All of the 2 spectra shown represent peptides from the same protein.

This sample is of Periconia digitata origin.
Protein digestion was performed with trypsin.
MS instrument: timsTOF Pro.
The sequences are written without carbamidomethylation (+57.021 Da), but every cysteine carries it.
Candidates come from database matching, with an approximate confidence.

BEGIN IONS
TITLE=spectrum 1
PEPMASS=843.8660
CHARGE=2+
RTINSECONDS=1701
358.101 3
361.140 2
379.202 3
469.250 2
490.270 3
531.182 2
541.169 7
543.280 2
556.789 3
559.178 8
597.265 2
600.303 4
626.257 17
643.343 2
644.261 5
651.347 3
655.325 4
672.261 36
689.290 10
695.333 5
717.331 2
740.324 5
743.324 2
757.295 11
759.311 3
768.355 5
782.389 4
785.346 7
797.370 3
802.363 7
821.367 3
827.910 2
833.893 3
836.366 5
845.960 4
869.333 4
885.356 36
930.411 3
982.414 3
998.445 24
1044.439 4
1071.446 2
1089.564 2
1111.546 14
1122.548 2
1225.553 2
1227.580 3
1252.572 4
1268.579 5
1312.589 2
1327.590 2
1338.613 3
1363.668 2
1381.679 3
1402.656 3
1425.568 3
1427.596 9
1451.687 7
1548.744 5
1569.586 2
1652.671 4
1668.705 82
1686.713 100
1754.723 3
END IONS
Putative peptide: QMDSNLIQMCSTMK - firm
Assigned peaks:
b3-NH3: 358.101
y3: 379.202
b5-NH3: 559.178
y5: 626.257
b6-NH3: 672.261
b6: 689.290
y6: 757.295
b7-NH3: 785.346
b7: 802.363
y7: 885.356
b8: 930.411
y8: 998.445
b9-NH3: 1044.439
y9: 1111.546
y10: 1225.553
y11: 1312.589
y12: 1427.596
prec: 1686.713

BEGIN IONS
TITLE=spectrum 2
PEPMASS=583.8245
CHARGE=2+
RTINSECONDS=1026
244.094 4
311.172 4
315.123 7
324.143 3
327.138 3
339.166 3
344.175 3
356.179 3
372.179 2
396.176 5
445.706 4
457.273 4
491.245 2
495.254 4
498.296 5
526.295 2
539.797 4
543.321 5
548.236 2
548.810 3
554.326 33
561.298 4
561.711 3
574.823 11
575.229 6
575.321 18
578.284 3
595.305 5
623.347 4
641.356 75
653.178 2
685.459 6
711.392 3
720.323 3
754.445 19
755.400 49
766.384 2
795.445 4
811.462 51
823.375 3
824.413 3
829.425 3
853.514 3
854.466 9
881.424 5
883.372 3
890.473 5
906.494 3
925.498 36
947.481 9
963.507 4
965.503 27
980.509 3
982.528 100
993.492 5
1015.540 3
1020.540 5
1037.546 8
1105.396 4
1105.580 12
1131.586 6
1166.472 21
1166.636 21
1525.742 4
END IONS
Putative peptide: ALGNGISPNPVK - firm
Assigned peaks:
NPV internal: 311.172
b4-NH3: 339.166
y4: 457.273
b6: 526.295
y11-NH3++: 539.797
y5: 554.326
prec-H2O++: 574.823
y6-H2O: 623.347
y6: 641.356
y7: 754.445
y8: 811.462
b9: 824.413
y9: 925.498
y10-NH3: 965.503
y10: 982.528
b11: 1020.540

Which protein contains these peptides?
Peptide transporter PTR2-A (PDIGIT_LOCUS1257, A0A9W4U4Y9).

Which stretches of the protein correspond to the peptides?
ALGNGISPNPVK (325-336), QMDSNLIQMCSTMK (395-408).

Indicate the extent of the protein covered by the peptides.
26 of 639 residues, which is 4%.